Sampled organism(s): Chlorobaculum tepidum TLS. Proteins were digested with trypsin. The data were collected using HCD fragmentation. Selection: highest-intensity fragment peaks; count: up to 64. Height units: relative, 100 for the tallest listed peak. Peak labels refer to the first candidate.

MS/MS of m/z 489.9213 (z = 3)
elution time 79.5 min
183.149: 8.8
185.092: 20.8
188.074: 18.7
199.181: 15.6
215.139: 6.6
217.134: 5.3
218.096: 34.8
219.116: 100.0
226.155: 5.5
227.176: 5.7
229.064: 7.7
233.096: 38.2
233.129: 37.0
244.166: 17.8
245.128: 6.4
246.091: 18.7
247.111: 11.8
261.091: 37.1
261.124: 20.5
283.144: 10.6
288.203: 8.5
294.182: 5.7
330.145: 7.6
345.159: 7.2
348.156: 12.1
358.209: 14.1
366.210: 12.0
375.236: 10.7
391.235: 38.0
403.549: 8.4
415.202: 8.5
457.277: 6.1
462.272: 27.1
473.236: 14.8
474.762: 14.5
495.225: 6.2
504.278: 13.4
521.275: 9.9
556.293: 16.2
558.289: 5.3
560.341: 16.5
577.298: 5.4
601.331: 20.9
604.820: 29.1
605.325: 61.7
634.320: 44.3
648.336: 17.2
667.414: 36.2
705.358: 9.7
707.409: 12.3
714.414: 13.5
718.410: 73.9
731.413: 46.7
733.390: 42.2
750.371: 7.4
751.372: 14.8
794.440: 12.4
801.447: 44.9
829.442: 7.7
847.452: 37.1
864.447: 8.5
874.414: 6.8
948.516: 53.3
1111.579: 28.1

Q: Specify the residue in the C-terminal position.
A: Lysine (K).

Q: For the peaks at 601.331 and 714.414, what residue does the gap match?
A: The gap amounts to 113.083; the matching residue is leucine or isoleucine (L/I) at residue mass 113.084.

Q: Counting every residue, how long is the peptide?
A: 13 residues in total.

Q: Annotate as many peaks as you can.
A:
ion	m/z
y2 +PK	244.166
y3 +N	358.209
y4 +D	473.236
y5 +K	601.331
y6 +I	714.414
y7 +S	801.447
y8 +F	948.516
y8 2+	474.762
y9 +Y	1111.579
y9 2+	556.293
y10 2+ +P	604.820
y10 3+	403.549
y11 2+ +S	648.336
y2-H2O	226.155
internal-SPY-H2O	330.145
internal-SPY	348.156
internal-SPYF	495.225

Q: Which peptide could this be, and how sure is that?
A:
* TASPYFSIKDNPK	99%